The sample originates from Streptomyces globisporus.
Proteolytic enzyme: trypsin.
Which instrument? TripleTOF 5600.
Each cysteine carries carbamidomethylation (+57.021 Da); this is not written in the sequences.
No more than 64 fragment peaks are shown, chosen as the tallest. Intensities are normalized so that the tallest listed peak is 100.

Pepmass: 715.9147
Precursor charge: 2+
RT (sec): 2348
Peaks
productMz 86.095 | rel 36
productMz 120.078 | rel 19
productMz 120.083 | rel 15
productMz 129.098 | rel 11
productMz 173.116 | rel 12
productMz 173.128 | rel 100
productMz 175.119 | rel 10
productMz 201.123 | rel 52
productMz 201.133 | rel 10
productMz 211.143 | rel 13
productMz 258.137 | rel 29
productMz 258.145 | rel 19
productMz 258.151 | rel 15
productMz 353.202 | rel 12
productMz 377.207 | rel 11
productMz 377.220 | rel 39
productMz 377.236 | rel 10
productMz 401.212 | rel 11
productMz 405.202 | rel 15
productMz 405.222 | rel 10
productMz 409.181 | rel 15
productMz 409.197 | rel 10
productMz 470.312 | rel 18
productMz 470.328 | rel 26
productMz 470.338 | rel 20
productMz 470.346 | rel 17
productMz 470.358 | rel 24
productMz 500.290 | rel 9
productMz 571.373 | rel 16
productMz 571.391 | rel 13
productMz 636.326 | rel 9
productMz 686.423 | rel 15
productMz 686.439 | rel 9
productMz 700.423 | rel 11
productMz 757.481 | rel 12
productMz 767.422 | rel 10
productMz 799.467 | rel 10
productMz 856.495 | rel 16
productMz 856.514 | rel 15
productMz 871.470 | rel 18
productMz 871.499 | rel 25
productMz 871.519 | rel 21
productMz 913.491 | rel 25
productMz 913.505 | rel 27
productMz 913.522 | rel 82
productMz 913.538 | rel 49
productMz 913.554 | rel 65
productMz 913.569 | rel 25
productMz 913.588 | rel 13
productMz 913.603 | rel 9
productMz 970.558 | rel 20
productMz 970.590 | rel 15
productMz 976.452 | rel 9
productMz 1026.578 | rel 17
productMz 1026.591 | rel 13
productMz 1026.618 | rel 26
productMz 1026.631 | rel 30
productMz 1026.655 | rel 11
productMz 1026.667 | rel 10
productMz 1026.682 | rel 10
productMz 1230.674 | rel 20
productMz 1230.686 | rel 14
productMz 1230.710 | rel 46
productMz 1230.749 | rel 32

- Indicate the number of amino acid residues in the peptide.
  Peptide length = 14 residues.

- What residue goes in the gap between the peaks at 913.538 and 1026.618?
  Peak-to-peak difference 113.080; matches leucine or isoleucine (L/I), residue mass 113.084.

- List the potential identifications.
  TVGFIGGVETPLIK
Chance of being right: 99%

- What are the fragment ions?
  86.10 imm L/I | 120.08 imm F | 173.13 a2 | 201.12 b2 | 258.15 b3 | 470.34 y4 | 500.29 b5-H2O | 700.42 y6 | 856.51 y8 | 913.54 y9 | 1026.62 y10 | 1230.71 y12

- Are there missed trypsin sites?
  None present.